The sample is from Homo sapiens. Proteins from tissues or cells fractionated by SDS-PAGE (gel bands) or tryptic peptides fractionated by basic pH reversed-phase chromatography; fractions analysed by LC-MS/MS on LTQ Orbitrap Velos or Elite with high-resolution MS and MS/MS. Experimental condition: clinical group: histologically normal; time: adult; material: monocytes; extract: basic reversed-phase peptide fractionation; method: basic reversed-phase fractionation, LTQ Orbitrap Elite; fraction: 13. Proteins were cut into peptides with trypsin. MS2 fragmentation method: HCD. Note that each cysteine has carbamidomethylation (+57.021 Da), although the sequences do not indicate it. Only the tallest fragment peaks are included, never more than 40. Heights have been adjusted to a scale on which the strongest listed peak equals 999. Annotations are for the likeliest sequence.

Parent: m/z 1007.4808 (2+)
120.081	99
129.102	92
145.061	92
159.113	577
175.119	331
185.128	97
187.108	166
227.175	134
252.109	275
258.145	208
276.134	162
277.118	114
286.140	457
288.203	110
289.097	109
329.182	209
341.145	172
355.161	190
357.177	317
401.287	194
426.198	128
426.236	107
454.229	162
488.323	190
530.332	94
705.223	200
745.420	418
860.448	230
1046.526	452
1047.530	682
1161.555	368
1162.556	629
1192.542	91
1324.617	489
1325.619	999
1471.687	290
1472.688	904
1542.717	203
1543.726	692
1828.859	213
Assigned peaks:
- y(1)+, 175.119
- y(2)+, 288.203
- y(3)+, 401.287
- y(4)+, 530.332
- y(6)+, 745.420
- y(7)+, 860.448
- y(8)+, 1046.526
- y(9)+, 1161.555
- y(10)+, 1324.617
- y(11)+, 1471.687
- y(12)+, 1542.717
- b(2)+, 187.108
- b(4)-H2O+, 341.145
- b(5)-H2O+, 454.229
- a(2)+, 159.113
- int. N[+0.9840]GL, 286.140
- int. N[+0.9840]GLA, 357.177
- immonium F, 120.081
Top candidate: SVN[+0.9840]GLAFYDWDNTELIR (near certain)
Modifications: deamidation on N3 | Theoretical neutral mass: 2012.9480 Da | Precursor error: -0.5 ppm | Intensity explained: 44% | Bond coverage: 12 of 16 | Species: Homo sapiens | Neutral mass: 2012.947 Da